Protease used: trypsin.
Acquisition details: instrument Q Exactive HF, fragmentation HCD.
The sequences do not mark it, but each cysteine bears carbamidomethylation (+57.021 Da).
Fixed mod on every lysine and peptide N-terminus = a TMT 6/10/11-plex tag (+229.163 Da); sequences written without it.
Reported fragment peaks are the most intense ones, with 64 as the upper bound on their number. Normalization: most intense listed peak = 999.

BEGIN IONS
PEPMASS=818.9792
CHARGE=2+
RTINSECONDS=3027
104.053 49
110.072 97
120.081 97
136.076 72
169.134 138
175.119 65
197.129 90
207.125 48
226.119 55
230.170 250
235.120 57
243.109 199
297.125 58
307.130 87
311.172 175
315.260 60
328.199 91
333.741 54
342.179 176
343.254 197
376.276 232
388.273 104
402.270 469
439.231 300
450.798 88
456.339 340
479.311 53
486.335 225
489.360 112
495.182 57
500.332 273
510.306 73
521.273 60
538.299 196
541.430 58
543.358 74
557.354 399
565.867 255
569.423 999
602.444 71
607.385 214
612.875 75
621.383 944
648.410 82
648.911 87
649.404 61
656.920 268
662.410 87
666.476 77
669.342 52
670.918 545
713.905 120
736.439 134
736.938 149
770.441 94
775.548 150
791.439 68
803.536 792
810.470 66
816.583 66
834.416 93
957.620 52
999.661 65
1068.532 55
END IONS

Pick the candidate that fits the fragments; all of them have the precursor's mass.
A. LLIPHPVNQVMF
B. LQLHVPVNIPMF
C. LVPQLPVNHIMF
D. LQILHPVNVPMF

LLIPHPVNQVMF, listed as A. Counting the matched b and y ions gives 15 for A, 4 for B, 4 for C and 4 for D.

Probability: 0.99
Peak annotations:
297.125,y2
834.416,y7
1068.532,y9
343.254,b1
456.339,b2
569.423,b3
666.476,b4
803.536,b5
450.798,b6++
999.661,b7
500.332,b7++
557.354,b8++
621.383,b9++
670.918,b10++
736.439,b11++
612.875,b9-NH3++
662.410,b10-NH3++
315.260,a1
541.430,a3
810.470,p-NH3++
169.134,int PV-CO
197.129,int PV
207.125,int PH-CO
235.120,int PH
243.109,int NQ
311.172,int PVN
342.179,int VNQ
439.231,int PVNQ
538.299,int PVNQV
669.342,int PVNQVM
104.053,M immonium
110.072,H immonium
120.081,F immonium
230.170,whole tag
736.938,b11++ 13C